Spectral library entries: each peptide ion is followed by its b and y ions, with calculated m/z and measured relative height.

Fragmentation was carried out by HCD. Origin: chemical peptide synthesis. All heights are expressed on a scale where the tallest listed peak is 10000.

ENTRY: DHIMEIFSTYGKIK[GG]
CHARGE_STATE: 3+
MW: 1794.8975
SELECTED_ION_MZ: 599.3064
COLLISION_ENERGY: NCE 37
253.093/7100 (b2+)
261.156/3701 (y1+)
361.713/300 (y5++)
366.177/6699 (b3+)
370.176/200 (b6++)
374.240/3201 (y2+)
497.218/2400 (b4+)
502.335/1899 (y3+)
559.356/4600 (y4+)
626.260/10000 (b5+)
650.351/600 (y10++)
722.420/3000 (y5+)
739.344/5698 (b6+)
823.467/1300 (y6+)
886.413/700 (b7+)
910.499/1200 (y7+)

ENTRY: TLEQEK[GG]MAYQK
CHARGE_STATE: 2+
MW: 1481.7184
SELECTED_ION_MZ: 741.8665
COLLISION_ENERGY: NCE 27
147.113/5400 (y1+)
215.139/8999 (b2+)
275.171/5000 (y2+)
344.182/3201 (b3+)
438.235/7700 (y3+)
472.240/1700 (b4+)
509.272/7100 (y4+)
570.279/1600 (y8++)
601.283/2100 (b5+)
634.801/7402 (y9++)
640.312/6899 (y5+)
691.343/3301 (y10++)
882.450/5898 (y6+)
974.461/2800 (b7+)
1011.493/6401 (y7+)
1045.498/2900 (b8+)
1139.551/7700 (y8+)
1208.562/2600 (b9+)
1268.594/10000 (y9+)
1336.620/1700 (b10+)

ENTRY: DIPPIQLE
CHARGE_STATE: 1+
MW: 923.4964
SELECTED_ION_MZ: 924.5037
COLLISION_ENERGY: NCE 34
148.060/300 (y1+)
229.118/200 (b2+)
326.171/200 (b3+)
389.203/300 (y3+)
423.224/200 (b4+)
599.340/700 (y5+)
664.366/600 (b6+)
696.393/10000 (y6+)
777.451/100 (b7+)

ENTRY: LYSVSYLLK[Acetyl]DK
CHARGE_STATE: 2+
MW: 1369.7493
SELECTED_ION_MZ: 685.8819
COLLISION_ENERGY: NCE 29
147.113/200 (y1+)
262.140/700 (y2+)
277.155/3601 (b2+)
364.187/2100 (b3+)
432.245/1899 (y3+)
463.255/100 (b4+)
504.292/100 (y8++)
545.329/1899 (y4+)
550.287/300 (b5+)
658.413/1600 (y5+)
821.477/2300 (y6+)
908.509/7598 (y7+)
1007.577/2000 (y8+)
1094.609/10000 (y9+)
1257.672/1100 (y10+)

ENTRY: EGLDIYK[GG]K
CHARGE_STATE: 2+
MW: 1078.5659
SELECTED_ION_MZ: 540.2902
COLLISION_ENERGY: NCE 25
147.113/1400 (y1+)
187.071/1300 (b2+)
300.155/600 (b3+)
333.203/100 (y4++)
389.251/1801 (y2+)
390.716/400 (y5++)
415.182/1200 (b4+)
447.258/1200 (y6++)
475.769/600 (y7++)
528.266/500 (b5+)
552.314/10000 (y3+)
665.398/3501 (y4+)
691.330/100 (b6+)
780.425/5400 (y5+)
893.509/800 (y6+)
933.468/500 (b7+)
950.531/400 (y7+)

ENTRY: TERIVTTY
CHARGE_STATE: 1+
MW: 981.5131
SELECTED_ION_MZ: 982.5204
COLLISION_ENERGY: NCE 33
231.098/4600 (b2+)
283.129/1801 (y2+)
384.177/600 (y3+)
387.199/9800 (b3+)
500.283/3000 (b4+)
599.351/3000 (b5+)
700.399/2200 (b6+)
752.430/10000 (y6+)
801.446/3999 (b7+)
881.473/1600 (y7+)

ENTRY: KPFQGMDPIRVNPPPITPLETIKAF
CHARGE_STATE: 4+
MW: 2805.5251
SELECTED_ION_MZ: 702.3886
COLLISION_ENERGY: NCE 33
166.086/1000 (y1+)
226.155/400 (b2+)
237.123/700 (y2+)
365.218/1300 (y3+)
373.223/100 (b3+)
402.689/200 (b7++)
459.768/3601 (y8++)
461.912/900 (b12+++)
478.302/500 (y4+)
494.262/300 (b13+++)
501.282/200 (b4+)
510.292/600 (y9++)
526.613/200 (b14+++)
579.350/600 (y5+)
630.342/400 (b17+++)
635.342/200 (b11++)
689.344/200 (b6+)
692.364/10000 (b12++)
708.393/1200 (y6+)
740.890/1200 (b13++)
789.417/800 (b14++)
804.371/700 (b7+)
821.477/500 (y7+)
837.943/500 (b15++)
894.485/1700 (b16++)
918.529/1200 (y8+)
945.009/1400 (b17++)
1019.577/200 (y9+)
1383.720/100 (b12+)

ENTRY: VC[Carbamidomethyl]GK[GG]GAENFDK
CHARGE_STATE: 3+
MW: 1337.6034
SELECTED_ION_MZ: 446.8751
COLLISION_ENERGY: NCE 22
147.113/700 (y1+)
260.106/2800 (b2+)
262.140/800 (y2+)
280.136/1300 (b4++)
308.647/400 (b5++)
317.128/200 (b3+)
326.650/200 (y5++)
344.166/1300 (b6++)
362.169/300 (y6++)
390.680/300 (y7++)
408.687/700 (b7++)
465.709/300 (b8++)
511.749/2200 (y8++)
523.251/2600 (y4+)
539.243/100 (b9++)
540.259/8501 (y9++)
559.266/400 (b4+)
596.756/300 (b10++)
616.287/300 (b5+)
620.275/10000 (y10++)
652.294/3101 (y5+)
687.324/300 (b6+)
723.331/700 (y6+)
780.352/3301 (y7+)
816.367/100 (b7+)

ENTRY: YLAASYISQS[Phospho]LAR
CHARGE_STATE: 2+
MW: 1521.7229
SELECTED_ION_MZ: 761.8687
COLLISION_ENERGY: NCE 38
175.119/4800 (y1+)
246.156/1000 (y2+)
277.155/10000 (b2+)
348.192/3999 (b3+)
359.240/1700 (y3+)
419.229/700 (b4+)
669.324/900 (b6+)
741.329/1899 (y6+)

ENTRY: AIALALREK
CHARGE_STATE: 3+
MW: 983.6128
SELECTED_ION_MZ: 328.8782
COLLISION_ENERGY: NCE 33
147.113/400 (y1+)
185.128/2800 (b2+)
256.166/400 (b3+)
276.155/200 (y2+)
308.692/500 (y5++)
365.235/600 (y6++)
400.753/100 (y7++)
432.257/700 (y3+)
545.341/2500 (y4+)
616.378/10000 (y5+)
729.462/1500 (y6+)
800.499/600 (y7+)

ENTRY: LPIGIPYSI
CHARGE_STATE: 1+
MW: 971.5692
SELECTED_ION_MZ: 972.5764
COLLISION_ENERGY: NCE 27
211.144/900 (b2+)
219.134/200 (y2+)
324.228/400 (b3+)
381.250/8501 (b4+)
382.197/400 (y3+)
479.250/10000 (y4+)
494.334/9199 (b5+)
591.386/300 (b6+)
592.334/600 (y5+)
649.356/300 (y6+)
754.450/600 (b7+)
762.440/200 (y7+)
841.482/600 (b8+)
859.492/900 (y8+)